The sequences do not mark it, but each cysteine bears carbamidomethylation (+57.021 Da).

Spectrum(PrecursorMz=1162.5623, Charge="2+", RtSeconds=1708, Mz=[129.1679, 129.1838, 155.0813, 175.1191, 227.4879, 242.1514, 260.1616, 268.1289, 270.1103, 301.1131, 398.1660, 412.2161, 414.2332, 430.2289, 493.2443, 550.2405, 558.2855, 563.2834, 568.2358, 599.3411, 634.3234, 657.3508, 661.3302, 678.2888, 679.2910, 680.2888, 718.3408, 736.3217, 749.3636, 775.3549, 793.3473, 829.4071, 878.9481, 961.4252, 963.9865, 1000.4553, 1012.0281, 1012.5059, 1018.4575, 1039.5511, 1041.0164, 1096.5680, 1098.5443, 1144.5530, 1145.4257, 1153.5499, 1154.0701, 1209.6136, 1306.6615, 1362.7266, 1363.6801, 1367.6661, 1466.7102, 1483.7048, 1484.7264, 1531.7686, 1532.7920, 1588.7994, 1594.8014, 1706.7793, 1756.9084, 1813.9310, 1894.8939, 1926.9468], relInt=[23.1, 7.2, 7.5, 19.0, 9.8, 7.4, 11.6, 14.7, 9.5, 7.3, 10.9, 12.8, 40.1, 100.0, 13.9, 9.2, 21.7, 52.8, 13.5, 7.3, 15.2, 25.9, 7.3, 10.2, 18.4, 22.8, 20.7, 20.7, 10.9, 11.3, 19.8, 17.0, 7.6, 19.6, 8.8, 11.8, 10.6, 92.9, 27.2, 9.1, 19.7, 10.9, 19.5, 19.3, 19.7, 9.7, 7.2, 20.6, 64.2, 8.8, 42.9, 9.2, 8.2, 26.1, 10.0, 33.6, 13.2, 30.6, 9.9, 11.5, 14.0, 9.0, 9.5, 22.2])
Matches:
#1 [+26.0157]-GPSGAPGADGPQGPPGGIGNPGAVGEK (30%)
Assignments:
m/z 268.1289: b3
m/z 301.1131: internal GADG
m/z 398.1660: internal DGPQ
m/z 414.2332: y4-H2O
m/z 493.2443: b6
m/z 657.3508: y7
m/z 736.3217: b9
m/z 793.3473: b10
m/z 878.9481: y20-H2O^2
m/z 1000.4553: b12-H2O
m/z 1018.4575: b12
m/z 1153.5499: precursor-H2O^2
m/z 1154.0701: precursor-NH3^2
m/z 1306.6615: y15
m/z 1531.7686: y17
m/z 1588.7994: y18

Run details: Sampled organism(s): Bos taurus. The sample: strain: Holstein; material: rumen epithelium. Protease used: trypsin. Instrument: Q Exactive HF; fragmentation: HCD.